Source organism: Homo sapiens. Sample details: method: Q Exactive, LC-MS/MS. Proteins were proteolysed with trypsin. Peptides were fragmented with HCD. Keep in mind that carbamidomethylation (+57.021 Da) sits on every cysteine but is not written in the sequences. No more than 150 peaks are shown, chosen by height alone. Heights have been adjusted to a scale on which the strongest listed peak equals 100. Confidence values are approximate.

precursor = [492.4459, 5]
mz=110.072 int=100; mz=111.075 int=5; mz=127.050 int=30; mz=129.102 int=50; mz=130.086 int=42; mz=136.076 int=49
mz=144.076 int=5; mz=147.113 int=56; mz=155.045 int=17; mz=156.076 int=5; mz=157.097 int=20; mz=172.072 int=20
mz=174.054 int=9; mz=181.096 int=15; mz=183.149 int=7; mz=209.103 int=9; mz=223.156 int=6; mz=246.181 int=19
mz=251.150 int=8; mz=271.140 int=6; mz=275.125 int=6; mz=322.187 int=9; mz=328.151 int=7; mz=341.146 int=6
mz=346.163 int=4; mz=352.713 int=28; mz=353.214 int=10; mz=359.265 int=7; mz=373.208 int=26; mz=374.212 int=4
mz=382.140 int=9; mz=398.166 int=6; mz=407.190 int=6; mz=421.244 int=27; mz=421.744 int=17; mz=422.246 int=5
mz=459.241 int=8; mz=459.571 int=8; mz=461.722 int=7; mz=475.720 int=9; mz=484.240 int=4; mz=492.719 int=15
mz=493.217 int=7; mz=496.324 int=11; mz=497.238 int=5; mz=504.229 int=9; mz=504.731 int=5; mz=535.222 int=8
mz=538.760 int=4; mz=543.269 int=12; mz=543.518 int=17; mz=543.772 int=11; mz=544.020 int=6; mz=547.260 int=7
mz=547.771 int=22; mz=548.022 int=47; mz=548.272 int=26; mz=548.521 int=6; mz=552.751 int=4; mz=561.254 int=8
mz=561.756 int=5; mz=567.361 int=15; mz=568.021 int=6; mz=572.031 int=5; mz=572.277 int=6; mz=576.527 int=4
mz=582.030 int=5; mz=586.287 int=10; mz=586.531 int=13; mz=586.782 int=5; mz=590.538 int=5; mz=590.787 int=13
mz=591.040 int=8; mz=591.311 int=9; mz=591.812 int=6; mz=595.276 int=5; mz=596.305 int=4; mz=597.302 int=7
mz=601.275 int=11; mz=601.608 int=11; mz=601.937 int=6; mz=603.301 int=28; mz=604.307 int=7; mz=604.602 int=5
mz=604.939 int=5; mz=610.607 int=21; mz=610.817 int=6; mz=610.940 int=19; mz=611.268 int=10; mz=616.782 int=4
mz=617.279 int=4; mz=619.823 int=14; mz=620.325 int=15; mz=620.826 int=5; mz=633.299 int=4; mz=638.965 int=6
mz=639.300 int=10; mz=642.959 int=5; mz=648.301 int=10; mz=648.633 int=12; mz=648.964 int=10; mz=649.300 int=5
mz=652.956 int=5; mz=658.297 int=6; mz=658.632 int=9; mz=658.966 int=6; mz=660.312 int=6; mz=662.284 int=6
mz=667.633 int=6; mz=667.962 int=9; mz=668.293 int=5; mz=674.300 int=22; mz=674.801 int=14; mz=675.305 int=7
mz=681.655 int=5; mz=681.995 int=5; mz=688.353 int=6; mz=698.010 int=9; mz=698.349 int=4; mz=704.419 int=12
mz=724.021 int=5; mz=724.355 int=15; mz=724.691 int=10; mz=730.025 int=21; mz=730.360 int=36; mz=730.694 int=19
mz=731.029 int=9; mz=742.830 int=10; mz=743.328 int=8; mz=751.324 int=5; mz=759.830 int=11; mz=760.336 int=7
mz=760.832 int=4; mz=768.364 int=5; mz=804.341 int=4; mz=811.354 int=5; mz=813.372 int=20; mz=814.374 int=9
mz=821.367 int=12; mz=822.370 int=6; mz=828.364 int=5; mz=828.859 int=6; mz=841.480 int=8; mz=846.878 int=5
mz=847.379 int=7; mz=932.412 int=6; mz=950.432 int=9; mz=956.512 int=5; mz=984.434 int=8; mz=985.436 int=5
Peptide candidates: {"VGNPLDRDTDHGPQN(deam)HHAHLVK": 0.90, "VGNPLDRDTDHGPQ(deam)NHHAHLVK": 0.05}
PTMs: deamidation on N15 | Chemical formula: C104H160N36O34 | Monoisotopic mass: 2457.1898 Da | Precursor error: +1.4 ppm | Order taken from the database: V1-G2, P4-D6, R7-D10, P13-Q14
Ion assignments, assuming the first: y1 147.113 | y2 246.181 | y3 359.265 | y4 496.324 | y5 567.361 | y6 704.419 | y6²⁺ 352.713 | y7 841.480 | y7²⁺ 421.244 | y8 956.512 | y10²⁺ 591.311 | y11²⁺ 619.823 | y12²⁺ 688.353 | y12³⁺ 459.241 | y19³⁺ 730.025 | b2 157.097 | b3 271.140 | b6 596.305 | b12²⁺ 639.300 | y1-NH3 130.086 | a2 129.102 | int AHL 322.187 | int PQN(deam) 341.146 | int HHA 346.163 | int GPQN(deam) 398.166 | int PLDRD 597.302 | int PLDRDT 698.349 | immonium H 110.072 | immonium H 13C 111.075 | y6²⁺ 13C 353.214 | y7²⁺ 13C 421.744 | y7²⁺ 13C2 422.246 | y10²⁺ 13C 591.812 | y11²⁺ 13C 620.325 | y11²⁺ 13C2 620.826 | y19³⁺ 13C 730.360 | y19³⁺ 13C2 730.694 | y19³⁺ 13C3 731.029